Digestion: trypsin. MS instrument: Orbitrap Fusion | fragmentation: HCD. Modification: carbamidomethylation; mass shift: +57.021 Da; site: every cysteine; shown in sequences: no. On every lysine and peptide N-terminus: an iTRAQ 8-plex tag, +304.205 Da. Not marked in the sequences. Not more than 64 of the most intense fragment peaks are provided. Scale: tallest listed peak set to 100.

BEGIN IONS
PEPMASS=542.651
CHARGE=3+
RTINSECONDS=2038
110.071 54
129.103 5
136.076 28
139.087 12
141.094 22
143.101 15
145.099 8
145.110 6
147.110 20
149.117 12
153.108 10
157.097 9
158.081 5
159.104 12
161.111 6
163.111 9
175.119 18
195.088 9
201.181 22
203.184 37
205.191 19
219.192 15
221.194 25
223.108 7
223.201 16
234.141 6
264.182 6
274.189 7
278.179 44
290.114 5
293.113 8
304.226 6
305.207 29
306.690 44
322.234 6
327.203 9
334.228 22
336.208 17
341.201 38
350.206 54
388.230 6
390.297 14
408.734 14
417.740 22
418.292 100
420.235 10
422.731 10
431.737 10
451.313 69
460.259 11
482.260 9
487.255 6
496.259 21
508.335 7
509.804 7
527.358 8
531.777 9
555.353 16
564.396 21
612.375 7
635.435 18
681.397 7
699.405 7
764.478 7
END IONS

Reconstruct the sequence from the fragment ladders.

The precursor has m/z 542.651 and charge 3+, which gives a neutral mass of 1624.931 Da.

The y-ion series, read from the C-terminus, with a start of 19.018 (water plus a proton):
y1 451.313: +432.295 = K(+304.21)
y2 564.396: +113.083 = L/I
y3 635.435: +71.039 = A
y4 764.478: +129.043 = E
Going from the last y ion to the whole peptide (MH+): 861.46 = residues left unassigned

Series: b; read from: N-terminus; start: a proton (1.007):
b1 418.292: +417.285 = L/I with the terminal +304.21
b2 555.353: +137.061 = H
b3 612.375: +57.022 = G
b4 699.405: +87.030 = S

The complement of y 764.478 lies 163.06 from b 699.405: Y

LHGSYEALK, calculated mass 1624.940 Da, is the peptide that was matched. These steps cannot tell L from I.

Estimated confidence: 99%
Peaks accounted for: 110.071 imm H, 136.076 imm Y, 195.088 HG internal, 274.189 y(2)-17^2, 278.179 b(2)^2, 293.113 YE internal, 306.690 b(3)^2, 341.201 b(4)-18^2, 350.206 b(4)^2, 390.297 a(1), 418.292 b(1), 422.731 b(5)-18^2, 431.737 b(5)^2, 451.313 y(1), 487.255 b(6)-18^2, 496.259 b(6)^2, 527.358 a(2), 531.777 b(7)^2, 555.353 b(2), 564.396 y(2), 612.375 b(3), 635.435 y(3), 681.397 b(4)-18, 699.405 b(4), 764.478 y(4)